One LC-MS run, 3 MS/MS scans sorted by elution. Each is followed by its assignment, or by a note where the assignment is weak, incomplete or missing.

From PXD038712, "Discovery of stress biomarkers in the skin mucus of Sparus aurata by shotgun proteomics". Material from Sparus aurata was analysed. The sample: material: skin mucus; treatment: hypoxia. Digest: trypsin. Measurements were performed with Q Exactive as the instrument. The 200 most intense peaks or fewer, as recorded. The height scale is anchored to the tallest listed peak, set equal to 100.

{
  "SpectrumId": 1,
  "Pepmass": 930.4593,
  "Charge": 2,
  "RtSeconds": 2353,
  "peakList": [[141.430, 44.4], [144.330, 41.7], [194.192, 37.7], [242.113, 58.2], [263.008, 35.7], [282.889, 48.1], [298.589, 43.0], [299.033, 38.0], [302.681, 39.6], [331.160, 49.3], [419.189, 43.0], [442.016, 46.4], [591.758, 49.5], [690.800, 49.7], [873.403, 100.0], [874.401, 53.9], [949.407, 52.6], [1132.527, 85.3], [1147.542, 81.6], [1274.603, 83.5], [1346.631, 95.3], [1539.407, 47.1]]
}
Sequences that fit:
  STAAALAQTATPETQENR 60%
Interpreted peaks: 873.403: y7; 1274.603: y11; 331.160: b4; 242.113: b3-18; 874.401: y7 isotope

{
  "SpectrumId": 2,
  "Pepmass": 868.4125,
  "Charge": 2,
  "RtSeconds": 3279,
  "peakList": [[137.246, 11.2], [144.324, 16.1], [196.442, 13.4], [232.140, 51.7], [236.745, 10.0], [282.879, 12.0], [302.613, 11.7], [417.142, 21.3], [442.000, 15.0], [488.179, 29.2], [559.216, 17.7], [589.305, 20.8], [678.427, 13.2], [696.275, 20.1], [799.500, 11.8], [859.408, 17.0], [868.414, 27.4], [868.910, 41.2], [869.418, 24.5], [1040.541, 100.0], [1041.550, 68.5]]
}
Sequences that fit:
  (ac)-MNEAAHPQVIQAGDGR 90%
Elemental formula: C71H114N24O25S; Backbone bonds with an ion: 5 of 15; Protein: Ras association domain family member 6 (rassf6, A0A671VXJ3)
Interpreted peaks: 232.140: y2 +GR; 1040.541: y10; 589.305: y11^2+ +H; 417.142: b3 +(ac)-MNE; 488.179: b4 +A; 559.216: b5 +A; 696.275: b6 +H; 859.408: prec-18^2+; 868.414: prec^2+; 868.910: prec^2+ isotope; 869.418: prec^2+ 2nd isotope; 1041.550: y10 isotope

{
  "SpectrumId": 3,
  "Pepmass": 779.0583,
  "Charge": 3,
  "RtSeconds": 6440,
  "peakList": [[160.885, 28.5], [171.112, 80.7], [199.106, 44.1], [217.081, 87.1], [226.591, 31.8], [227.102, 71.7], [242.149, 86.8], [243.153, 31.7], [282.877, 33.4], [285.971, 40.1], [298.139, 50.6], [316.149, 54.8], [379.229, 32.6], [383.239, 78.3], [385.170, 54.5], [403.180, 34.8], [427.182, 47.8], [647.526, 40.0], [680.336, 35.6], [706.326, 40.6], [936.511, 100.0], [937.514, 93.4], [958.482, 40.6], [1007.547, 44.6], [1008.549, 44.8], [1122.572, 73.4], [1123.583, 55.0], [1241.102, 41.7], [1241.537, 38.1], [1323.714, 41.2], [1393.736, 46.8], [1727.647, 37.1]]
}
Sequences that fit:
  TDVSLPEAEASLDAPDIDIHVK 90%
Elemental formula: C101H163N25O38; Backbone bonds with an ion: 8 of 21; Protein: AHNAK nucleoprotein (AHNAK, A0A671VWS5)
Interpreted peaks: 383.239: y3 +HVK; 936.511: y8; 1007.547: y9 +A; 1122.572: y10 +D; 1393.736: y13 +ASL; 217.081: b2 +TD; 316.149: b3 +V; 403.180: b4 +S; 958.482: y18-17^2+; 298.139: b3-18; 385.170: b4-18; 199.106: PE-28 internal; 227.102: PE internal; 427.182: PEAE internal; 937.514: y8 isotope; 1008.549: y9 isotope; 1123.583: y10 isotope